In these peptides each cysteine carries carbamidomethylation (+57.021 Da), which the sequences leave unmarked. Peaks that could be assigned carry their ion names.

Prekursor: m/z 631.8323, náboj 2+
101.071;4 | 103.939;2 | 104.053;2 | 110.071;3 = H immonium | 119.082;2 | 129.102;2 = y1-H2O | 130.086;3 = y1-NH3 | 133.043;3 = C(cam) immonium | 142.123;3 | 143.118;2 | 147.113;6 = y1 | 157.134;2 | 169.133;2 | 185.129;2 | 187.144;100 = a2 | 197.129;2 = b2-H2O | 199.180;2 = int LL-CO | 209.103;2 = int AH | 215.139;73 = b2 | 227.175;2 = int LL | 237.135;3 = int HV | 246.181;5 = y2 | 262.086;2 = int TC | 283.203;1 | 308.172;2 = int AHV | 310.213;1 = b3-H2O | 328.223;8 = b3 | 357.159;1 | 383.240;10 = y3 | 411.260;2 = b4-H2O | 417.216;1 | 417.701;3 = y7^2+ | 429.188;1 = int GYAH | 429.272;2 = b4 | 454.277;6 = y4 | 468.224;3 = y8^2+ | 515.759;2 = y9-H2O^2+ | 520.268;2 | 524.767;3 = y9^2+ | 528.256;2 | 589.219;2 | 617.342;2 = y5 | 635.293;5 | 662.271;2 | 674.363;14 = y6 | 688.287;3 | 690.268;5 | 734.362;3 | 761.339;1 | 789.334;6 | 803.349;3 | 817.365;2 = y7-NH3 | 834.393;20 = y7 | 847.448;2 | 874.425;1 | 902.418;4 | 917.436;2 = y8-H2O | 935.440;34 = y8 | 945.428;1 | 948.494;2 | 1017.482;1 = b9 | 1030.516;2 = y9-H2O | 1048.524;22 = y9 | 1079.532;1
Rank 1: TLLTCGYAHVK [secure, 99%]
Formula: C56H91N15O16S; Matched intensity: 83%; Bond coverage: 9 of 10; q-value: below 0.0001; Protein: Pentacotripeptide-repeat region of PRORP domain-containing protein (LtaPh_2904451, A0A640KL19); Protein positions: 202-212; Protein's organism: Leishmania tarentolae; Order not shown by the fragments: T1-L2

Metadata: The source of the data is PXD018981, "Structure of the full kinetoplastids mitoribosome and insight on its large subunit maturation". The study covers Leishmania tarentolae and Trypanosoma cruzi cruzi. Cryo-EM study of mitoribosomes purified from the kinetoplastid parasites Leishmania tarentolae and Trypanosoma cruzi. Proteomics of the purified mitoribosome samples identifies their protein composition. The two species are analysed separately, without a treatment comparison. The protease here was trypsin. Instrument: Q Exactive (fragmentation by HCD).